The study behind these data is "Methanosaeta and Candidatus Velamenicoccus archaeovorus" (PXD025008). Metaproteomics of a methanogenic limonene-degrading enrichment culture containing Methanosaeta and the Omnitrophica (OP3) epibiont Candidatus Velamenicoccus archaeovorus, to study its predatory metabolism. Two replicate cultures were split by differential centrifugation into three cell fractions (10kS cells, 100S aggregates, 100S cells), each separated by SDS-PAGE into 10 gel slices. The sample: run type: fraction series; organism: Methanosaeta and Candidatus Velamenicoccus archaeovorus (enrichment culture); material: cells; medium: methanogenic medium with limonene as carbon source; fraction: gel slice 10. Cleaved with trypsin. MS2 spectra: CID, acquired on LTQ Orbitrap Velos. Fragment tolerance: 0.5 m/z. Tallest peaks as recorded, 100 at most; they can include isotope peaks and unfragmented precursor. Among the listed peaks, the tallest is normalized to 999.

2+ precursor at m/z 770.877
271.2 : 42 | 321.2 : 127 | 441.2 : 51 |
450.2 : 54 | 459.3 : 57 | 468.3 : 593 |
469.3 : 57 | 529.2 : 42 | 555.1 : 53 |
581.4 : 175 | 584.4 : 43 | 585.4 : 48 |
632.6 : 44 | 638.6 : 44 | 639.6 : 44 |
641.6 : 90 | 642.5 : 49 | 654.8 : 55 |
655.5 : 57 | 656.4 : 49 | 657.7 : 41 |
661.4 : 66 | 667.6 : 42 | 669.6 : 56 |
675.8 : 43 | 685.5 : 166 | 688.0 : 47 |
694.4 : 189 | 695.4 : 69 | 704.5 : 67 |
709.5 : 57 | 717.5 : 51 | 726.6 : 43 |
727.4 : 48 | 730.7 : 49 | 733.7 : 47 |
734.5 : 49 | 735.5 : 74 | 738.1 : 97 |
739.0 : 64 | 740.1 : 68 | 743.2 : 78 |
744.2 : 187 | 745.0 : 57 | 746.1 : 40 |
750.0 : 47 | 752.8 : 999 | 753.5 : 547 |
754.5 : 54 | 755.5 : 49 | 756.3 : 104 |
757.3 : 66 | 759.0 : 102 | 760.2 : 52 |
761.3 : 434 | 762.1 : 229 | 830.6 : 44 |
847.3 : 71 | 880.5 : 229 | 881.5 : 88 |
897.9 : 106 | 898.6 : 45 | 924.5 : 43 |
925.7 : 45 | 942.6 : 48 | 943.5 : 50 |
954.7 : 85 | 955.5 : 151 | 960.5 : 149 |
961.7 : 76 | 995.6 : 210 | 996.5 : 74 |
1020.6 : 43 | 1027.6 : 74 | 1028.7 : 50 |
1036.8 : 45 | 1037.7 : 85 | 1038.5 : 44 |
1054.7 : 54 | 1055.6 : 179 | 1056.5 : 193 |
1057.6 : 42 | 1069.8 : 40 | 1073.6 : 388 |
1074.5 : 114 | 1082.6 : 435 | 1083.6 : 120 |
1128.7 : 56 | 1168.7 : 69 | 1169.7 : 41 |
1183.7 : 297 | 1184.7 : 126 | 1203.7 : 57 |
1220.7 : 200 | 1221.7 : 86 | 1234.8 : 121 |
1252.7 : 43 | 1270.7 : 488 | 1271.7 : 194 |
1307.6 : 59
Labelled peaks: [(271.2, "b3"), (321.2, "y3"), (459.3, "b5"), (468.3, "y4"), (469.3, "y4+i"), (529.2, "b6-NH3"), (581.4, "y5"), (661.4, "b7"), (685.5, "y13(2+)"), (694.4, "y6"), (695.4, "y6+i"), (880.5, "y8"), (881.5, "y8+i"), (943.5, "b10-NH3"), (960.5, "b10"), (961.7, "b10+i"), (995.6, "y9"), (996.5, "y9+i"), (1055.6, "b11-H2O"), (1056.5, "b11-NH3"), (1057.6, "b11-NH3+i"), (1073.6, "b11"), (1074.5, "b11+i"), (1082.6, "y10"), (1083.6, "y10+i"), (1183.7, "y11"), (1184.7, "y11+i"), (1203.7, "b12-NH3"), (1220.7, "b12"), (1221.7, "b12+i"), (1252.7, "y12-H2O"), (1270.7, "y12"), (1271.7, "y12+i"), (1307.6, "b13")]
Best candidate: GNVSTSDGELIFSSK (confident, 99%)
Modified residues: none; Calculated monoisotopic mass: 1539.7417 Da; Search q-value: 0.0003; Stretches of unproven order: G1-N2, G8-E9, S14-K15